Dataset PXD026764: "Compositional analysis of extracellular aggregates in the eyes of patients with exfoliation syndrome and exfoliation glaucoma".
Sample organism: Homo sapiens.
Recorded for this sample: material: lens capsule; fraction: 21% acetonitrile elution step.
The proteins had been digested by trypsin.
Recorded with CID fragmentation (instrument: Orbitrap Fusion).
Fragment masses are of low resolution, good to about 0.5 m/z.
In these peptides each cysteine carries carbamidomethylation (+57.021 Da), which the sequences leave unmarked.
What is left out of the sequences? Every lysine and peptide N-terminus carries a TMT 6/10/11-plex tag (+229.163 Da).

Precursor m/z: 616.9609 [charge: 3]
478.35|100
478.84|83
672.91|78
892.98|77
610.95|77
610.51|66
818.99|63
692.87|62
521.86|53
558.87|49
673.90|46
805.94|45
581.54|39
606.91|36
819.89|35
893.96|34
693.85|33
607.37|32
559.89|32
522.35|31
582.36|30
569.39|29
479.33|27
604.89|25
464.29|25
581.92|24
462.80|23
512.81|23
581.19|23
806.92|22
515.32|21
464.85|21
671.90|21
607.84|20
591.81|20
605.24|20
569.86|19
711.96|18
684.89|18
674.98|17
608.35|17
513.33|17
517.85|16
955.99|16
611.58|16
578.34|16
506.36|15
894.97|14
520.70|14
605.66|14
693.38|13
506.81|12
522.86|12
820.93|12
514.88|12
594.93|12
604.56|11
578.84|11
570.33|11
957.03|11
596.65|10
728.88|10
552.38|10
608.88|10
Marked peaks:
| m/z | ion |
|---|---|
| 462.80 | y4 |
| 478.35 | b6++ |
| 515.32 | y9++ |
| 517.85 | b2 |
| 521.86 | b7++ |
| 578.34 | b8++ |
| 591.81 | y5 |
| 610.95 | precursor-H2O+++ |
| 671.90 | b4 |
| 692.87 | y6 |
| 805.94 | y7 |
| 806.92 | y7 isotope |
| 818.99 | b5 |
| 819.89 | b5 isotope |
| 892.98 | y8 |
| 893.96 | y8 isotope |
| 955.99 | b6 |
| 957.03 | b6 isotope |
Ranking:
1) CQPGFHSLTEAGCR (0.99)
Modified residues: only the fixed ones
Chemical formula: C74[13C]4H122N23[15N]O24S2
Protein match: Laminin subunit gamma-1 (LAMC1, P11047)
Location: 430-443
Species: Homo sapiens
Residues the ladder does not order: C1-Q2, P3-G4, A11-R14